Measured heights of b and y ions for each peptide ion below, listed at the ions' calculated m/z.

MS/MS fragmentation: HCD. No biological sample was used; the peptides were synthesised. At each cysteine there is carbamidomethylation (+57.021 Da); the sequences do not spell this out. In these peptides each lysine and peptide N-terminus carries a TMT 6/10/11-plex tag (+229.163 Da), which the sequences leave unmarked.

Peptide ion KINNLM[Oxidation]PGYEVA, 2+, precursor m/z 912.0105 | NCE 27
189.123	2	y2
481.229	1	y4
587.428	6	b1
594.862	78	b6^2
635.304	68	y6
643.389	2	b7^2
671.899	19	b8^2
700.512	5	b2
753.431	40	b9^2
782.339	4	y7
814.555	4	b3
817.952	100	b10^2
867.487	57	b11^2
928.598	6	b4
1041.682	16	b5
1188.718	47	b6
1342.792	1	b8

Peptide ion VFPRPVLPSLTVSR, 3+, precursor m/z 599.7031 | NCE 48
175.119	62	y1
262.151	13	y2
329.239	83	b1
361.219	7	y3
365.234	16	b4^2
380.222	4	y7^2
462.267	11	y4
463.295	11	b6^2
476.307	100	b2
519.837	21	b7^2
573.360	4	b3
575.351	13	y5
611.879	31	b9^2
612.875	3	y11^2
661.401	3	y12^2
662.383	18	y6
668.421	9	b10^2
759.436	53	y7
872.520	12	y8
971.588	5	y9
1068.641	32	y10
1222.751	4	b9

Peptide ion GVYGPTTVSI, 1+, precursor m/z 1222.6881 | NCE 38
219.134	4	y2
287.192	61	b1
386.260	100	b2
549.323	62	b3
606.345	51	b4
617.350	1	y6
703.398	3	b5
804.445	16	b6
905.493	17	b7
1004.561	5	b8
1091.593	2	b9

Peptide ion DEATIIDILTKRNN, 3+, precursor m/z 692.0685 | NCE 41
345.197	48	b1
403.205	7	y3
474.240	50	b2
544.343	86	y7^2
545.277	48	b3
646.325	100	b4
658.398	7	y9^2
759.409	71	b5
800.983	7	y12^2
861.510	14	y5
865.504	7	y13^2
872.493	19	b6
974.594	7	y6
987.520	83	b7
1100.604	10	b8

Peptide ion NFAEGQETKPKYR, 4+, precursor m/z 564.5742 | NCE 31
175.119	2	y1
344.213	1	b1
396.750	3	y4^2
417.604	4	y6^3
491.282	2	b2
522.312	10	y9^3
562.319	2	b3
565.326	100	y10^3
690.424	2	y7^2
691.361	5	b4
694.393	5	b12^3
732.398	2	b9^2
748.383	1	b5
782.964	2	y9^2
847.486	1	y10^2
1005.484	1	b7

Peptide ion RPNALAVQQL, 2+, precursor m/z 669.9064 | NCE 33
132.102	6	y1
260.160	21	y2
386.271	16	b1
388.219	8	y3
391.248	9	b5^2
426.766	32	b6^2
476.301	39	b7^2
487.287	2	y4
540.330	100	b8^2
597.367	2	b3
604.359	91	b9^2
668.404	4	b4
671.409	4	y6
781.488	8	b5
852.525	18	b6
951.594	27	b7
1079.652	25	b8
1207.711	1	b9

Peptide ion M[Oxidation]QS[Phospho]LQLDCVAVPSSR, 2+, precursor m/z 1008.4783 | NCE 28
175.119	5	y1
262.151	3	y2
349.183	2	y3
377.206	9	b1
446.236	100	y4
505.264	5	b2
545.304	10	y5
616.341	11	y6
672.263	1	b3
715.410	3	y7
785.347	2	b4
875.440	38	y8
913.405	6	b5
990.467	13	y9
1026.489	4	b6
1103.551	6	y10
1141.516	10	b7
1231.610	5	y11
1344.694	8	y12
1471.652	2	b10
1570.721	7	b11

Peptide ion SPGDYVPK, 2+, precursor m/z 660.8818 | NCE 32
317.202	57	b1
376.276	5	y1
471.276	2	b3
473.328	100	y2
502.784	4	y7^2
572.397	7	y3
586.303	41	b4
735.460	20	y4
749.367	14	b5
848.435	23	b6
907.509	2	y6
1004.561	21	y7

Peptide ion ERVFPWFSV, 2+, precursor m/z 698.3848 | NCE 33
118.086	5	y1
205.118	33	y2
352.187	9	y3
359.213	4	b1
381.229	9	b4^2
429.755	22	b5^2
515.314	6	b2
522.795	68	b6^2
596.329	100	b7^2
614.382	5	b3
635.319	12	y5
639.845	72	b8^2
761.451	18	b4
782.387	3	y6
858.503	1	b5
1037.557	3	y8
1044.583	21	b6
1191.651	10	b7